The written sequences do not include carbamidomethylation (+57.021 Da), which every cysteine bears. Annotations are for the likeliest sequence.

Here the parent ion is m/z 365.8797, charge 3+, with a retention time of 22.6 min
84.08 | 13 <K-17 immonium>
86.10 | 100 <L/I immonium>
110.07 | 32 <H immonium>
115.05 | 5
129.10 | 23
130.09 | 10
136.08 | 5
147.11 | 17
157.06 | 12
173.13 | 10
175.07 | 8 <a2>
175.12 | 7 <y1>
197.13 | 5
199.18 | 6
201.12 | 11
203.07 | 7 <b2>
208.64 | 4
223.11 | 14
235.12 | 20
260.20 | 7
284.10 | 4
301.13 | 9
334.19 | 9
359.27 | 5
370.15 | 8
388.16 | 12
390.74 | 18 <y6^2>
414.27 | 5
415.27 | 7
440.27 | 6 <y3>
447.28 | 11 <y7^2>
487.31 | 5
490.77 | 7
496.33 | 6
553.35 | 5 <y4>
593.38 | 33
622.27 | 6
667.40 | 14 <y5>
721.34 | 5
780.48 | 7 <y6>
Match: SDILNLHKR (0.99)
Chemical formula: C47H82N16O14; Calculated mass: 1094.6196 Da; Bond coverage: 6 of 8; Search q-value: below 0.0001; Protein match: UDP-N-acetylglucosamine diphosphorylase (100118725, A0A7M7G7M0); Residues: 421-429; Organism: Nasonia vitripennis

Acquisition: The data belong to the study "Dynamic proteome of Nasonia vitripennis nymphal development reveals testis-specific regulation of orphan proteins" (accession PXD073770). Material from Nasonia vitripennis was analysed. The proteins underwent trypsin digestion. The instrument in this experiment was Q Exactive HF.